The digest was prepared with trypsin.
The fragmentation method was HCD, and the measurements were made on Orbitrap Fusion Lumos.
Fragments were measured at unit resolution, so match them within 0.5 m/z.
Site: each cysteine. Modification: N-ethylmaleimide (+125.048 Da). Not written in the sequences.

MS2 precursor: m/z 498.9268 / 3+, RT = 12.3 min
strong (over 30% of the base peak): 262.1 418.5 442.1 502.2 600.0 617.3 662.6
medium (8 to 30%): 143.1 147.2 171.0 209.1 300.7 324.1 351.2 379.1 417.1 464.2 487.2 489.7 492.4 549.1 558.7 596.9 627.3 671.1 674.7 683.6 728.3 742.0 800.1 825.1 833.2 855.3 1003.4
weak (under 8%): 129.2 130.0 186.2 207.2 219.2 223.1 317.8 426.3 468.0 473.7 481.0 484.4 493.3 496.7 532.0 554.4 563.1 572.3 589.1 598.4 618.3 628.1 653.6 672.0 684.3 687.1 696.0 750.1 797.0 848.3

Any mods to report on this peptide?
No modification to report.

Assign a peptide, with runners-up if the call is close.
GIAHIGIGEGRGDDK [near certain]

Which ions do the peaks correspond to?
- y1-NH3, 130.0
- a2, 143.1
- y1, 147.2
- b2, 171.0
- y2, 262.1
- y6^2+, 324.1
- b8-H2O^2+ or a4, 351.2
- b4, 379.1
- y8^2+ or y4-NH3, 417.1
- y12^3+, 418.5
- y13^3+, 442.1
- a5, 464.2
- y9^2+, 473.7
- b5, 492.4
- b5 isotope, 493.3
- y10^2+, 502.2
- b6, 549.1
- y11^2+, 558.7
- y5-H2O, 572.3
- b13^2+, 617.3
- y12^2+, 627.3
- y13^2+, 662.6
- b14^2+, 674.7
- y8, 833.2
- b9, 848.3
- y10, 1003.4

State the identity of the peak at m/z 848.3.
m/z 848.3 corresponds to b9, i.e. the first 9 residues (GIAHIGIGE), charge 1+.

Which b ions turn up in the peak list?
b2, b4, b5, b6, b9, b13 and b14.